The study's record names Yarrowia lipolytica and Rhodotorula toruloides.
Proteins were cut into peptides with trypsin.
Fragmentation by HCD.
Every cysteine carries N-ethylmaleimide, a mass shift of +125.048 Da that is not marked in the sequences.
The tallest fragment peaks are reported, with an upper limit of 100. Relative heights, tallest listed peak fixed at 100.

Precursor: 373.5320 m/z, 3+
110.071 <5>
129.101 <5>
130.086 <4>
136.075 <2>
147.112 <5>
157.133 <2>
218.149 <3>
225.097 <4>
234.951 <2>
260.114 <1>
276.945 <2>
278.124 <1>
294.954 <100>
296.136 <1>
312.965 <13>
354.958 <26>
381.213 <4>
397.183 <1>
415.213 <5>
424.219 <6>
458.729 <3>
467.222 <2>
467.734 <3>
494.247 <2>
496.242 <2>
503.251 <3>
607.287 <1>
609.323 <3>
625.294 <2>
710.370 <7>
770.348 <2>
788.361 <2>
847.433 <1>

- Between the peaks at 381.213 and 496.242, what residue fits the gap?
  Delta = 115.029; match: aspartate (D) (residue mass 115.027).

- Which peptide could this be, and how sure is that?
  * LASHTLDYAK [99%]

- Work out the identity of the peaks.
  110.071 (immonium H); 129.101 (y1-18); 130.086 (y1-17); 136.075 (immonium Y); 147.112 (y1); 157.133 (a2); 218.149 (y2); 278.124 (int ASH-18); 296.136 (int ASH); 381.213 (y3); 397.183 (int ASHT); 415.213 (y7-18^2); 424.219 (y7^2); 458.729 (y8-18^2); 467.222 (int HTLD); 467.734 (y8^2); 494.247 (y9-18^2); 496.242 (y4); 503.251 (y9^2); 609.323 (y5); 710.370 (y6); 847.433 (y7)

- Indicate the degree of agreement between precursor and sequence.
  The calculated m/z comes out at 373.5329, for an error of -2.3 ppm.

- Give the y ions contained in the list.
  y1, y2, y3, y4, y5, y6, y7, y8 and y9.